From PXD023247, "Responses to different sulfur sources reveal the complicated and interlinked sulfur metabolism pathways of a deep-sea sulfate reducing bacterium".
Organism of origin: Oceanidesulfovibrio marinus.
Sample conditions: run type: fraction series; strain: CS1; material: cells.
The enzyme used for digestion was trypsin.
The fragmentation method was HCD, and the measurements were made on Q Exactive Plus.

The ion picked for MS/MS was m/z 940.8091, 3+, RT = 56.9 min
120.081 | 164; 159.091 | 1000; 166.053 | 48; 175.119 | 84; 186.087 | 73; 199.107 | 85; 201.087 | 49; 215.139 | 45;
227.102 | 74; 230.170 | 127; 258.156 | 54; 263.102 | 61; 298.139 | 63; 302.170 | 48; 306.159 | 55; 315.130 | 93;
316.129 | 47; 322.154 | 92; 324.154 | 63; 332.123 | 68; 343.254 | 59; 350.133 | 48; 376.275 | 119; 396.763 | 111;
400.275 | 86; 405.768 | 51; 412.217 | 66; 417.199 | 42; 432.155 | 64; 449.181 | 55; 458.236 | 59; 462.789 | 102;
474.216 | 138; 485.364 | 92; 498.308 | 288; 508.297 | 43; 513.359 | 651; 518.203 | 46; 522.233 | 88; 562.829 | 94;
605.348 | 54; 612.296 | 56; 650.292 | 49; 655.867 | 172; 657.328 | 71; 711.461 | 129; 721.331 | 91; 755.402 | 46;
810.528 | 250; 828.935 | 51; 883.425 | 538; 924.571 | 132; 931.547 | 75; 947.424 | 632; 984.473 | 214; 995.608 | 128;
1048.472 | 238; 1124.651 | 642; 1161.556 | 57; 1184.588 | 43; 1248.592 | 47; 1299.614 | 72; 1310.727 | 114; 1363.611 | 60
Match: (+229.16)-IGIPTVNAEWFDSLTPEAQAEM(+15.99)R - 99%
Elemental formula: C122[13C]4H195N30[15N]O40S; Calculated monoisotopic mass: 2819.4003 Da; Precursor error: +1.8 ppm; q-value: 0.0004
Identified fragments:
120.081 | 164 immonium F; 159.091 | 1000 immonium W; 166.053 | 48 unassigned; 175.119 | 84 y1; 186.087 | 73 NA internal; 199.107 | 85 PT internal; 201.087 | 49 AE internal; 215.139 | 45 LT internal;
227.102 | 74 PE internal; 230.170 | 127 cleaved tag; 258.156 | 54 y2-CH4SO; 263.102 | 61 FD internal; 298.139 | 63 PEA internal; 302.170 | 48 SLT internal; 306.159 | 55 unassigned; 315.130 | 93 NAE internal;
316.129 | 47 EW internal; 322.154 | 92 y2; 324.154 | 63 unassigned; 332.123 | 68 FDS-H2O internal; 343.254 | 59 b1; 350.133 | 48 FDS internal; 376.275 | 119 unassigned; 396.763 | 111 unassigned;
400.275 | 86 b2; 405.768 | 51 unassigned; 412.217 | 66 PTVN internal; 417.199 | 42 DSLT internal; 432.155 | 64 unassigned; 449.181 | 55 WFD internal; 458.236 | 59 y4-CH4SO; 462.789 | 102 unassigned;
474.216 | 138 y8^2; 485.364 | 92 a3; 498.308 | 288 unassigned; 508.297 | 43 unassigned; 513.359 | 651 b3; 518.203 | 46 unassigned; 522.233 | 88 y4; 562.829 | 94 unassigned;
605.348 | 54 unassigned; 612.296 | 56 PTVNAE internal; 650.292 | 49 y5; 655.867 | 172 unassigned; 657.328 | 71 y6-CH4SO; 711.461 | 129 b5; 721.331 | 91 y6; 755.402 | 46 unassigned;
810.528 | 250 b6; 828.935 | 51 unassigned; 883.425 | 538 y8-CH4SO; 924.571 | 132 b7; 931.547 | 75 unassigned; 947.424 | 632 y8; 984.473 | 214 y9-CH4SO; 995.608 | 128 b8;
1048.472 | 238 y9; 1124.651 | 642 b9; 1161.556 | 57 y10; 1184.588 | 43 y11-CH4SO; 1248.592 | 47 y11; 1299.614 | 72 y12-CH4SO; 1310.727 | 114 b10; 1363.611 | 60 y12